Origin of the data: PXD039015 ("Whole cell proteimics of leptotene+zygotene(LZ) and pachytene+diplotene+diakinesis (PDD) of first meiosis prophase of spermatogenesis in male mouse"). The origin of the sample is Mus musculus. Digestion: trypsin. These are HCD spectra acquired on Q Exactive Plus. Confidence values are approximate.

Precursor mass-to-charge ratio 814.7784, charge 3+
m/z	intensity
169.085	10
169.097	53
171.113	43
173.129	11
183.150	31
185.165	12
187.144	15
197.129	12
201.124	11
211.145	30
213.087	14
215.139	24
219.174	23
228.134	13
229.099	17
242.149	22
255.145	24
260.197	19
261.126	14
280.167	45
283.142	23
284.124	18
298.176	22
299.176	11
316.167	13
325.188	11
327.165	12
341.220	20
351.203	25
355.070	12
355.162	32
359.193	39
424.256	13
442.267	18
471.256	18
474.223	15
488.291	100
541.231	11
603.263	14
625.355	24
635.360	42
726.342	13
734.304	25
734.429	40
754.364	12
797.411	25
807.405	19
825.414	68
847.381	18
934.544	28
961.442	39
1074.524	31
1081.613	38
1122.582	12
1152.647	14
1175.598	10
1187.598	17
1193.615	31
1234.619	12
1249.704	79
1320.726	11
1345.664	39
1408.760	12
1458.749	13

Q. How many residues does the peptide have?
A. Length: 24 residues.

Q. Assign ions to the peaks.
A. 260.197 -> y2+ +LK | 488.291 -> y4+ +PM | 635.360 -> y5+ +F | 734.429 -> y6+ +V | 424.256 -> y7++ +L | 934.544 -> y8+ +S | 1081.613 -> y9+ +F | 1152.647 -> y10+ +A | 1249.704 -> y11+ +P | 625.355 -> y11++ | 471.256 -> b5+ | 825.414 -> b9+ | 1122.582 -> b12+ +PLS | 1193.615 -> b13+ +A | 325.188 -> b4-NH3+ | 807.405 -> b9-H2O+ | 1175.598 -> b13-H2O+ | 797.411 -> a9+ | 280.167 -> internal PLS-H2O | 284.124 -> internal GEP | 298.176 -> internal PLS | 316.167 -> internal PAF | 327.165 -> internal SAPA | 355.162 -> internal PDAA

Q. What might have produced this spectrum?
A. VGKGEPDAAPLSAPAFSLVFPMLK (high, 99%)

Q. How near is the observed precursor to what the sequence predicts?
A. Error +4.3 ppm vs. calculated m/z 814.7749.

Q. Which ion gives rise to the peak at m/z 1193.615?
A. m/z 1193.615 is labelled b13+, which refers to the first 13 residues (VGKGEPDAAPLSA), charge 1+.

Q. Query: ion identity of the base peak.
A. That's y4+ at m/z 488.291, in other words the last 4 residues (PMLK), charge 1+.